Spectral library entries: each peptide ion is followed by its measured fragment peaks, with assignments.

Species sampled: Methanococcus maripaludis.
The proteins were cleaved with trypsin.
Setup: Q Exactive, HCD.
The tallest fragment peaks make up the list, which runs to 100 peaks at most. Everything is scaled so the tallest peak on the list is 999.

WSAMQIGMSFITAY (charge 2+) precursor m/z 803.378
119.0497	63	?
120.0812	999	imm(F)
121.1016	99	?
123.0808	345	?
127.0870	626	?
129.0663	74	?
129.1027	232	?
130.0655	140	?
136.0760	514	imm(Y)
141.1024	107	?
143.1183	65	?
145.0975	515	?
155.0819	93	?
159.0920	319	imm(W)
165.0550	245	?
169.0862	74	?
171.0766	128	?
171.1131	62	?
171.1495	100	?
172.1081	71	?
173.0925	655	?
173.1287	299	?
175.1193	292	?
181.1225	78	?
182.0817	846	y1
185.1290	116	?
187.1447	81	?
197.1286	223	?
199.1444	117	?
200.1395	78	?
201.0876	66	?
201.1241	193	?
207.1133	267	?
212.1037	67	?
215.1399	183	?
228.1348	104	?
229.1189	94	?
233.1649	129	?
235.1087	177	y2-H2O
242.1146	80	?
242.1497	60	?
243.1340	63	?
246.1245	65	a2
253.1189	419	y2
256.1087	114	b2-H2O
258.0915	82	?
260.1068	178	?
268.1658	110	internal ITA-H2O
274.1194	112	b2
276.1344	122	?
286.1764	95	internal ITA
288.2030	70	?
299.1714	68	internal QIG
303.3969	213	?
304.1288	67	?
316.1503	128	?
327.1459	263	b3-H2O
330.1305	60	?
331.1434	71	internal AMQ
337.1873	69	?
344.1975	143	?
345.1566	153	b3
354.1659	101	y3
356.6861	69	?
418.1754	146	internal SAMQ
423.1706	64	internal GMSF
431.2301	102	?
441.2456	64	?
449.2411	60	y4-H2O
487.7167	65	?
513.2479	64	?
531.2612	110	?
551.2606	80	?
576.2617	66	a5
587.3221	65	?
604.2546	150	b5
617.3748	65	?
619.2908	68	?
645.4062	66	?
670.3884	86	?
672.3168	120	?
688.4112	124	?
699.3231	65	b6-H2O
717.3371	187	b6
719.3234	68	?
741.4261	91	?
760.4296	156	?
774.3620	102	b7
787.4836	62	?
812.4607	120	?
840.4183	62	?
905.4009	105	b8
940.5176	90	?
958.4602	127	?
974.4214	139	b9-H2O
1045.5309	88	?
1057.5294	94	?
1066.5199	60	?
1121.4923	83	b10-H2O
1122.4821	59	b10-NH3
Confidence in the match: 99%

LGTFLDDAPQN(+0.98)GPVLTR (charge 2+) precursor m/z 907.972
127.0870	17	?
142.6207	13	?
159.0771	20	internal GT
171.1134	33	b2
175.1196	85	y1
183.1137	15	?
187.1443	24	internal LT-CO
201.1241	22	internal LD-CO
203.1182	18	?
215.1398	43	internal LT
215.3600	19	?
221.1292	62	internal TF-CO
226.1192	26	internal PQ
226.1555	24	?
227.1399	19	?
228.1347	14	?
229.1194	21	internal LD
231.1135	14	internal TF-H2O
233.1656	54	internal FL-CO
249.1243	51	internal TF
254.1507	101	b3-H2O
261.1605	47	internal FL
272.1612	118	b3
276.1675	83	y2
288.1352	113	internal GTF-H2O
302.0988	25	internal DDA
306.1457	62	internal GTF
328.2237	17	?
340.2240	26	?
341.1465	14	internal PQN(+0.98)
344.1457	27	internal LDD
344.1983	15	internal TFL-H2O
347.2073	13	?
356.2002	14	?
362.2087	14	internal TFL
367.2348	15	internal GPVL
369.1784	18	internal N(+0.98)GPV
373.2247	102	?
374.2059	18	?
376.1875	43	internal FLD
389.2518	115	y3
391.2351	79	a4
401.2196	86	b4-H2O
415.1841	32	internal LDDA
419.2302	82	b4
445.2462	15	?
459.2957	15	?
469.2841	15	?
477.2357	17	internal TFLD
486.3094	33	?
487.2912	24	?
491.2151	28	internal FLDD
491.7712	64	y9 2+
504.3199	58	a5
514.3036	35	b5-H2O
516.2477	49	?
532.3165	18	b5
534.2576	46	?
555.2419	17	?
562.2535	19	?
574.2515	19	?
585.3743	91	y5
594.2895	15	internal PQN(+0.98)GPV
613.2624	23	?
625.3685	20	y6-NH3
629.3303	33	b6-H2O
631.2740	27	?
642.3950	999	y6
647.3418	46	b6
668.3254	13	?
684.2993	17	?
702.3113	54	?
711.4197	19	?
713.3503	15	?
716.3596	15	?
720.3209	23	?
726.3463	23	?
739.4123	32	y7-H2O
740.4002	15	y7-NH3
744.3574	35	b7-H2O
757.4224	308	y7
762.3677	24	b7
787.3988	16	?
797.3812	19	?
815.3947	56	b8-H2O
833.4042	28	b8
868.4522	18	y8-NH3
877.4595	31	?
885.4807	50	y8
898.9712	15	precursor-H2O 2+
964.5236	42	y9-H2O
965.5129	29	y9-NH3
982.5342	910	y9
1053.5717	277	y10
1168.5994	187	y11
1265.6129	18	y12-H2O
1283.6271	315	y12
1344.6777	14	?
1396.7113	145	y13
1543.7729	20	y14
Confidence in the match: 99%